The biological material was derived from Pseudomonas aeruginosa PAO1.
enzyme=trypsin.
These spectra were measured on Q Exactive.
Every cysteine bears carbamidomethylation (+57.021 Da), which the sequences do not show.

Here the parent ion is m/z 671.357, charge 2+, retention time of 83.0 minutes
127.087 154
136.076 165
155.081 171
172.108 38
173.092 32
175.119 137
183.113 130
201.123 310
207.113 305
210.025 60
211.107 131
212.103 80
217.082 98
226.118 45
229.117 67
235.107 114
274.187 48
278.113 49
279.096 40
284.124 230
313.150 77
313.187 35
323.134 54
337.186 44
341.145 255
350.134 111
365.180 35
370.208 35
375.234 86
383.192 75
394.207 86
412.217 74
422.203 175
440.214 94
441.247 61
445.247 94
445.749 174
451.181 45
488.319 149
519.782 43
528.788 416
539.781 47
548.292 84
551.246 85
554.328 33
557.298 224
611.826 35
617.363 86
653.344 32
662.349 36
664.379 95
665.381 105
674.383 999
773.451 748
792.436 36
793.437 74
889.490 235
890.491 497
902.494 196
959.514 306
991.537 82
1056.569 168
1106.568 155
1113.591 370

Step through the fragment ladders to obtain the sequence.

With a charge of 2+, the precursor at m/z 671.357 amounts to 1340.699 Da as a neutral molecule.

y series read C-terminus first; origin at water plus a proton (19.018):
y1 175.119: +156.101 = R
y2 274.187: +99.068 = V
y3 375.234: +101.047 = T
y4 488.319: +113.085 = L/I
y5 617.363: +129.044 = E
y6 674.383: +57.020 = G
y7 773.451: +99.068 = V
y8 902.494: +129.043 = E
y9 959.514: +57.020 = G
y10 1056.569: +97.055 = P
y11 1113.591: +57.022 = G
Taking the last y ion from MH+ leaves 228.12 = a gap, perhaps D + L/I, or E + V

In the b series, reading runs from the N-terminus and begins at a proton (1.007):
b2 229.117: +228.110 = a gap, perhaps D + L/I, or E + V, or M + P
b4 383.192: +154.075 = a gap, perhaps G + P
b5 440.214: +57.022 = G

From these steps alone: [228.110]GPGEVGELTVR. I and L are not distinguished.

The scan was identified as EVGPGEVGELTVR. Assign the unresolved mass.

228.110 = EV (calculated 228.111)
The whole peptide comes to 1340.694 Da, against 1340.699 measured.

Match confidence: confident
Peak assignments: 127.087: internal GP-CO, 155.081: internal GP, 175.119: y1, 201.123: a2, 211.107: b2-H2O, 212.103: internal GPG, 229.117: b2, 274.187: y2, 284.124: internal PGE, 341.145: internal GPGE, 365.180: b4-H2O, 375.234: y3, 383.192: b4, 412.217: a5, 422.203: b5-H2O, 440.214: b5, 488.319: y4, 519.782: y10-H2O^2, 528.788: y10^2, 548.292: y11-H2O^2, 551.246: b6-H2O, 557.298: y11^2, 617.363: y5, 662.349: precursor-H2O^2, 674.383: y6, 773.451: y7, 902.494: y8, 959.514: y9, 1056.569: y10, 1113.591: y11
Apparently also in the isolation window: AYDTPQGTAIFR (2+), giving 235.107: b2, 350.134: b3, 451.181: b4, 664.379: y6, 792.436: y7, 889.490: y8